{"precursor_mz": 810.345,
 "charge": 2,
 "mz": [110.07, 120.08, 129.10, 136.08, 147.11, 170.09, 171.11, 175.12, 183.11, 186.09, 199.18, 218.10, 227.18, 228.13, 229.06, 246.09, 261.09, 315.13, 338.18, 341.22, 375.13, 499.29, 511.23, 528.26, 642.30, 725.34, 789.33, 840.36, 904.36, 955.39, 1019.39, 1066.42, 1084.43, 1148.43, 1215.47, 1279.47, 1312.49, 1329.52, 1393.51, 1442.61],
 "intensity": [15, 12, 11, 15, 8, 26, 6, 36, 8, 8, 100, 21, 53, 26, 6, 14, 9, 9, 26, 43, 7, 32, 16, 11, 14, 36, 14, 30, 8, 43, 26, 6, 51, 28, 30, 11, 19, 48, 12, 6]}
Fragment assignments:
| m/z | ion |
|---|---|
| 175.12 | y1 |
| 338.18 | y2 |
| 528.26 | y3 |
| 642.30 | y4 |
| 789.33 | y5 |
| 904.36 | y6 |
| 1019.39 | y7 |
| 1148.43 | y8 |
| 1279.47 | y9 |
| 1393.51 | y10 |
| 227.18 | b2 |
| 341.22 | b3 |
| 511.23 | y3-NH3 |
| 725.34 | y5-CH4SO |
| 840.36 | y6-CH4SO |
| 955.39 | y7-CH4SO |
| 1084.43 | y8-CH4SO |
| 1215.47 | y9-CH4SO |
| 1329.52 | y10-CH4SO |
| 1442.61 | y11-CH4SO |
| 199.18 | a2 |
| 218.10 | int NM-CO |
| 228.13 | int LN |
| 246.09 | int NM |
| 375.13 | int NME |
| 136.08 | imm. Y |
First choice: ILNMEDDM[Oxidation]NW[Trp->Kynurenin]YR
Estimated probability: 90%
Mods: oxidation on M8 and oxidation to kynurenine on W10
Formula: C68H102N18O24S2
Intensity explained: 81%
Bond coverage: 10 of 11
Neutral mass: 1618.675 Da
Order not shown by the fragments: none

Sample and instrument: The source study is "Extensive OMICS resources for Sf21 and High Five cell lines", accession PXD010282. The study covers Spodoptera frugiperda and Trichoplusia ni. The sample: strain: Sf21; material: cells; extract: tryptic peptides, high pH reversed-phase prefractionated; method: MaxQuant Andromeda peak list, HCD FTMS. Cleaved with trypsin. Fragment m/z values are singly charged equivalents where a charge could be assigned, and as recorded otherwise.